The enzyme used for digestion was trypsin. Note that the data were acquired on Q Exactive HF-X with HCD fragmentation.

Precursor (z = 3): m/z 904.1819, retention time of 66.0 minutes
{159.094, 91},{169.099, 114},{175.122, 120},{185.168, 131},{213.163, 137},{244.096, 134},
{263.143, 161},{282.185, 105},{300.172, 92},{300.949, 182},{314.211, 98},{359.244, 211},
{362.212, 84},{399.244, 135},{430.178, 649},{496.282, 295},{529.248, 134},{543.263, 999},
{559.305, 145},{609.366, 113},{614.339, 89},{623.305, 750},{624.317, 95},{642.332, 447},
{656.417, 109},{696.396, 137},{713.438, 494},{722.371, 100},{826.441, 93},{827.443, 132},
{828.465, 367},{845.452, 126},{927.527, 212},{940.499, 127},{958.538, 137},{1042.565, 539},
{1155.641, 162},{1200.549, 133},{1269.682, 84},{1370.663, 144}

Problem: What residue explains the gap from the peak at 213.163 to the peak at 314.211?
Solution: They sit 101.048 apart, and that matches threonine (T) (residue mass 101.048).

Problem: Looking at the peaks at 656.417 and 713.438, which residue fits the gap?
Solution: Spacing 57.021 -> glycine (G), residue mass 57.021.

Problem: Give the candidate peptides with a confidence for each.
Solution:
1. VLTAESIMIPALTTNIDVDGPTVALR, 90%

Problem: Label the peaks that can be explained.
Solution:
m/z 1042.565: y10
m/z 713.438: y7
m/z 828.465: y8
m/z 496.282: b5-H2O
m/z 927.527: y9
m/z 359.244: y3
m/z 1155.641: y11
m/z 958.538: b9
m/z 213.163: b2
m/z 696.396: b7-H2O
m/z 827.443: b8-H2O
m/z 185.168: a2
m/z 845.452: b8
m/z 175.122: y1
m/z 169.099: int(PA)
m/z 656.417: y6
m/z 282.185: int(IPA)
m/z 314.211: b3